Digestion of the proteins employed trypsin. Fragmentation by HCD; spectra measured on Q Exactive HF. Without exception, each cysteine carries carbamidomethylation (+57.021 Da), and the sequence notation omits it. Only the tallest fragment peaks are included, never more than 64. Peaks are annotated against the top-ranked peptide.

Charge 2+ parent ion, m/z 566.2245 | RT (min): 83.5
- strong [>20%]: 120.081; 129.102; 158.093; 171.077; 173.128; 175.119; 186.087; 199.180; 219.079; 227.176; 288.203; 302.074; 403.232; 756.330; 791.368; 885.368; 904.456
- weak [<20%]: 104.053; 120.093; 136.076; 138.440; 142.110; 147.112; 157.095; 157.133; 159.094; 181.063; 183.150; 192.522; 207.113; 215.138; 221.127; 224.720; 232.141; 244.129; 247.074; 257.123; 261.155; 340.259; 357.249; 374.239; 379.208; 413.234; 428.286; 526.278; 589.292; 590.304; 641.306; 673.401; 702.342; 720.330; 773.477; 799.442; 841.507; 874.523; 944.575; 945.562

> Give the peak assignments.
Imm-M 104.053
Imm-F 120.081
y1-NH3 158.093
y1-NH3 13C 159.094
y1 175.119
a2 219.079
y2 232.141
b2 247.074
y3 379.208
y4 526.278
y5 641.306
y6 756.330
y7 885.368

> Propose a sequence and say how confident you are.
DMEDDFFGR
Estimated probability: 99%

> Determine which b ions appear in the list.
b2.

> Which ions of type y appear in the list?
y1, y2, y3, y4, y5, y6 and y7.

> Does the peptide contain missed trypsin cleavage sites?
None were missed.